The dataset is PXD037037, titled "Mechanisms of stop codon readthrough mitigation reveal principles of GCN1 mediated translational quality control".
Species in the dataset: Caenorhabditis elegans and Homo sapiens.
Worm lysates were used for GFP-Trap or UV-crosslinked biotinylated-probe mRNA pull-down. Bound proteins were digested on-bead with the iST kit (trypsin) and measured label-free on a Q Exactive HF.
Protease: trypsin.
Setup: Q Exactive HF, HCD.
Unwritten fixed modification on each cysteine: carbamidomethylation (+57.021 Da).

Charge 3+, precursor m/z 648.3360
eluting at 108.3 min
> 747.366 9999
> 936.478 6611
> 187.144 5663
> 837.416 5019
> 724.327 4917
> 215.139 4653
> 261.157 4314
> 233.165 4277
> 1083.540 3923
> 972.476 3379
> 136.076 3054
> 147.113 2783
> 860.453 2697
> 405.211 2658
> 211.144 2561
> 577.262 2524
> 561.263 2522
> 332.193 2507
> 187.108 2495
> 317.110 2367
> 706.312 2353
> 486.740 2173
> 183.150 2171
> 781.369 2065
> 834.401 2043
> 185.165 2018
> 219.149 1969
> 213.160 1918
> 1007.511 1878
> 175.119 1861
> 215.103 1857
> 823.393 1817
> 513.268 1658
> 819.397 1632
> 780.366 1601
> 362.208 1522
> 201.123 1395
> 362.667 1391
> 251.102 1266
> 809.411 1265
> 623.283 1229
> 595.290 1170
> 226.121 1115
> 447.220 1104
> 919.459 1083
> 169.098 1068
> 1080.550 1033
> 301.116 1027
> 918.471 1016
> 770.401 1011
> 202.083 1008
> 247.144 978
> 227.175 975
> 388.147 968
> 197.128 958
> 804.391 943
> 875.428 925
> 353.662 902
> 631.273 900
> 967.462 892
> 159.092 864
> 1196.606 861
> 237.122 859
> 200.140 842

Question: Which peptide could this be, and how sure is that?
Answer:
1. IEEHNTLVFIVSNDANK	99%

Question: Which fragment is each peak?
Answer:
* 147.113 = y1
* 169.098 = int(VS-H2O)
* 185.165 = int(LV-CO)
* 187.108 = int(VS)
* 202.083 = int(SN)
* 213.160 = int(LV)
* 215.139 = a2
* 219.149 = int(VF-CO)
* 247.144 = int(VF)
* 261.157 = y2
* 301.116 = int(NDA)
* 317.110 = int(SND)
* 332.193 = y3
* 353.662 = b6-H2O^2+
* 362.667 = b6^2+
* 388.147 = int(SNDA)
* 447.220 = y4
* 561.263 = y5
* 623.283 = b5
* 631.273 = y6-NH3
* 706.312 = b6-H2O
* 724.327 = b6
* 747.366 = y7
* 809.411 = a7
* 819.397 = b7-H2O
* 837.416 = b7
* 860.453 = y8
* 918.471 = b8-H2O
* 919.459 = b8-NH3
* 936.478 = b8
* 1007.511 = y9
* 1083.540 = b9

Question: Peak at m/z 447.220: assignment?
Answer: The peak at m/z 447.220 is the ion y4, which here means the last 4 residues (DANK), charge 1+.

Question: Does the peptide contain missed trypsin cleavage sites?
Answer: Missed sites: 0.

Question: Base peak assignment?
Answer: m/z 747.366 is y7: the last 7 residues (VSNDANK), charge 1+.